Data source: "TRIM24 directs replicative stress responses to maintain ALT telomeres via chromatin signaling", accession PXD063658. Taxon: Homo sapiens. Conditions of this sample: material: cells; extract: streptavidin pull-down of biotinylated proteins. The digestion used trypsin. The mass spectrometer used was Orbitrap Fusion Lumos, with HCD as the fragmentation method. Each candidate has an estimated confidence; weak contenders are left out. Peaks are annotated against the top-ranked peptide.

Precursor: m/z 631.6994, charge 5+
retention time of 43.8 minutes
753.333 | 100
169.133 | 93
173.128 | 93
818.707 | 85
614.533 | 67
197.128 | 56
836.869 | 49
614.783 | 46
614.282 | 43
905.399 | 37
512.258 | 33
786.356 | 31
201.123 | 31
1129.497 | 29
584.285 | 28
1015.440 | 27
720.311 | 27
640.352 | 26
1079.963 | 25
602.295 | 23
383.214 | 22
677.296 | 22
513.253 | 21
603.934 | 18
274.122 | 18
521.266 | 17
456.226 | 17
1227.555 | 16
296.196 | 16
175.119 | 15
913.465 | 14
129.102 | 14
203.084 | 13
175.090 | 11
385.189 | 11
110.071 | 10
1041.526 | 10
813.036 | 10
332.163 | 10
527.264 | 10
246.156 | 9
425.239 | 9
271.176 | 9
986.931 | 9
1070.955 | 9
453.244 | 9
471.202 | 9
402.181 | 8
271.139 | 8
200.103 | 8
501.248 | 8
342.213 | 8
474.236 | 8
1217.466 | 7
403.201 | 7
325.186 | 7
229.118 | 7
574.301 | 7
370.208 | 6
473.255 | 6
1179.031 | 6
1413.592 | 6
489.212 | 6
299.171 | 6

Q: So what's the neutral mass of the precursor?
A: By the relation M = (m/z − 1.00728) × 5, M is 3153.461 Da.

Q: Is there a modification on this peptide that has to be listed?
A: Yes, the peptide has carbamidomethylation on C23.

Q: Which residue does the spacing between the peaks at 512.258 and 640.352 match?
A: The gap comes to 128.094. The residue that fits is lysine (K), residue mass 128.095.

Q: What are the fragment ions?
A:
175.119 → y_1
246.156 → y_2
383.214 → y_3
512.258 → y_4
640.352 → y_5
913.465 → y_7
1041.526 → y_8
521.266 → y_8++
836.869 → y_14++
905.399 → y_15++
603.934 → y_15+++
986.931 → y_16++
1015.440 → y_17++
677.296 → y_17+++
1079.963 → y_18++
720.311 → y_18+++
1129.497 → y_19++
753.333 → y_19+++
1179.031 → y_20++
786.356 → y_20+++
1227.555 → y_21++
818.707 → y_21+++
201.123 → b_2
332.163 → b_3
403.201 → b_4
474.236 → b_5
602.295 → b_7
1070.955 → y_18-H2O++
385.189 → b_4-H2O
456.226 → b_5-H2O
527.264 → b_6-H2O
584.285 → b_7-H2O
173.128 → a_2
574.301 → a_7
169.133 → internal VP-CO
175.090 → internal MA-CO
197.128 → internal VP
200.103 → internal AAG
203.084 → internal MA
229.118 → internal VE
271.139 → internal AAAG
274.122 → internal C[+57.0215]L
296.196 → internal VPV
299.171 → internal AAGV
325.186 → internal AGVP
402.181 → internal QC[+57.0215]L
425.239 → internal PVVE
110.071 → imm. H

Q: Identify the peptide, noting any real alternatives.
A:
  SIMAAAGVPVVEGYHGEDQSDQC[+57.0215]LKEHAR: 99%

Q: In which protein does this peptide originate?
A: Methylcrotonoyl-CoA carboxylase subunit alpha, mitochondrial (MCCC1, Q96RQ3), residues 168 to 196.

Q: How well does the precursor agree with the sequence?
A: The m/z should be 631.6994 in theory, so the error is -0.1 ppm.

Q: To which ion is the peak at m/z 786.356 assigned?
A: Peak m/z 786.356 -> y_20+++: the last 20 residues (VVEGYHGEDQSDQCLKEHAR), charge 3+.